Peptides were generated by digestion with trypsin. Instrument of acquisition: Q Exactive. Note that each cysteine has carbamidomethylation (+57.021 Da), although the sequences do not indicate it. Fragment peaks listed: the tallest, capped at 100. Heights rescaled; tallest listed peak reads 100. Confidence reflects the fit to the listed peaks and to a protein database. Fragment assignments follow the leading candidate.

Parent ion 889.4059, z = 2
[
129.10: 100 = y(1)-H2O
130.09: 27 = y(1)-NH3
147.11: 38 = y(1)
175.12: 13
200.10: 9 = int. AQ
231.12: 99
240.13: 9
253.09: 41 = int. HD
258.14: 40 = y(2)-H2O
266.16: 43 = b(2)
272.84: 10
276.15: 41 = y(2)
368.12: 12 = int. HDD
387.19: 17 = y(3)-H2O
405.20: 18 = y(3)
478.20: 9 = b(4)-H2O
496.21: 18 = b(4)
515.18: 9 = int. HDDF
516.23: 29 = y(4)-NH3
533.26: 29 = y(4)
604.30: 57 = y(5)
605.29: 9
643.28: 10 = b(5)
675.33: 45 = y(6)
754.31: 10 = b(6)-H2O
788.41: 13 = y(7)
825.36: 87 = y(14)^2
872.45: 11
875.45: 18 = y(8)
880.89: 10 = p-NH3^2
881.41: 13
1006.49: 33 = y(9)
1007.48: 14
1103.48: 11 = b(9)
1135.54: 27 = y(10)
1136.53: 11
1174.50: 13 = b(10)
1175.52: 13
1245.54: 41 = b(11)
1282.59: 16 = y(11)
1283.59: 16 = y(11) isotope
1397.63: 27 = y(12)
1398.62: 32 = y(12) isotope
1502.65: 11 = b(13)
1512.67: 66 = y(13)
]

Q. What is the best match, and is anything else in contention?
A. {"KHDDFEMSLAAQEEK": "99%"}

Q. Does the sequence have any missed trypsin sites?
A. Missed after K1; count 1.

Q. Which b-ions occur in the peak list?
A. b2, b4, b5, b9, b10, b11 and b13.